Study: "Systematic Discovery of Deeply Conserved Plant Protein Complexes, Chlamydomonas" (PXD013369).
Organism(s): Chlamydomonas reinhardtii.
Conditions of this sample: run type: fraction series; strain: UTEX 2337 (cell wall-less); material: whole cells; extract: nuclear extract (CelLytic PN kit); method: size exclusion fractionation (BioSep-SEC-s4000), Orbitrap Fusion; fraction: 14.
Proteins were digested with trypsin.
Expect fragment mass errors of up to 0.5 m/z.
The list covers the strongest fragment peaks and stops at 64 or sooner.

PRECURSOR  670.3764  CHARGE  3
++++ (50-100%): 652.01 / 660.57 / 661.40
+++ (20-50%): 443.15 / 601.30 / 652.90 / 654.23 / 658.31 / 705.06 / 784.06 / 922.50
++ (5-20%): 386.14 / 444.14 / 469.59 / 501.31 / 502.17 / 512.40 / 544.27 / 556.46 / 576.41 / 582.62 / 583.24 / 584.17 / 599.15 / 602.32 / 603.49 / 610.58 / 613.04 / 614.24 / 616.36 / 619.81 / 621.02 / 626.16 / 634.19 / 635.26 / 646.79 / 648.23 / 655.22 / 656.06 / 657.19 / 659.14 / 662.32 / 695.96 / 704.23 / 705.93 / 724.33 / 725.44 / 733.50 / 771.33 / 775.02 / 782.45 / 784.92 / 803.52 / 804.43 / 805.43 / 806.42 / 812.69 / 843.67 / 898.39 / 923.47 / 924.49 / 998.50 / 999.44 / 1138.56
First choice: KLAAELGVQLQSVAGTGPGGR (90%)
Elemental formula: C86H149N27O28 | Precursor mass error: +0.4 ppm | Intensity explained: 46% | Backbone bonds with an ion: 9 of 20 | Taxon: Chlamydomonas reinhardtii | Observed mass: 2008.107 Da | Order not shown by the fragments: K1-L6, G7-V8, Q9-L10, V13-A14, P18-R21
What each peak is: y4 at 386.14 | y5 at 443.15 | y5 13C at 444.14 | b10++ at 512.40 | y6 at 544.27 | b11++ at 576.41 | y7-H2O at 583.24 | y7 at 601.30 | y7 13C at 602.32 | b12++ at 619.81 | b6 at 626.16 | y8-H2O at 654.23 | b13-H2O++ at 660.57 | b14-H2O++ at 695.96 | b14++ at 705.06 | b15-H2O++ at 724.33 | b15++ at 733.50 | y9 at 771.33 | b16-H2O++ at 775.02 | b8 at 782.45 | b16++ at 784.06 | b17-H2O++ at 803.52 | b17++ at 812.69